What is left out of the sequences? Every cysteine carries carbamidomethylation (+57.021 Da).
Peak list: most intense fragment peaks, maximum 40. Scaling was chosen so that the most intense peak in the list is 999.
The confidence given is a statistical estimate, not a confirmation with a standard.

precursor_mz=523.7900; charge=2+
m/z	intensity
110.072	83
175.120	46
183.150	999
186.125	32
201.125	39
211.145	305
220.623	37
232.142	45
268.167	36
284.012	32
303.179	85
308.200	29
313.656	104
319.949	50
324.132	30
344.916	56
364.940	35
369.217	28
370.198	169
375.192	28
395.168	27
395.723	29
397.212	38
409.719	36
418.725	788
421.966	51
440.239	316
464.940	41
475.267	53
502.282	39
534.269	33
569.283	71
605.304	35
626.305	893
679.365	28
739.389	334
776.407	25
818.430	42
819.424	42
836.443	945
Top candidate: PLPLGEHAGR
Posterior probability: 90%
Other possibilities: -
PTMs: none
Elemental formula: C46H75N15O13
Matched intensity: 90%
Organism: Homo sapiens
Explained peaks:
110.072	83	imm(H)
175.120	46	y1
183.150	999	a2
186.125	32	?
201.125	39	?
211.145	305	b2
220.623	37	?
232.142	45	y2
268.167	36	int PLG
284.012	32	?
303.179	85	y3
308.200	29	b3
313.656	104	y6++
319.949	50	?
324.132	30	int GEH
344.916	56	?
364.940	35	?
369.217	28	?
370.198	169	y7++
375.192	28	?
395.168	27	int GEHA
395.723	29	?
397.212	38	int PLGE
409.719	36	y8-H2O++
418.725	788	y8++
421.966	51	?
440.239	316	y4
464.940	41	?
475.267	53	y9++
502.282	39	?
534.269	33	int PLGEH
569.283	71	y5
605.304	35	int PLGEHA
626.305	893	y6
679.365	28	?
739.389	334	y7
776.407	25	?
818.430	42	y8-H2O
819.424	42	?
836.443	945	y8

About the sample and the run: Organism of origin: Homo sapiens. The data were collected using HCD fragmentation.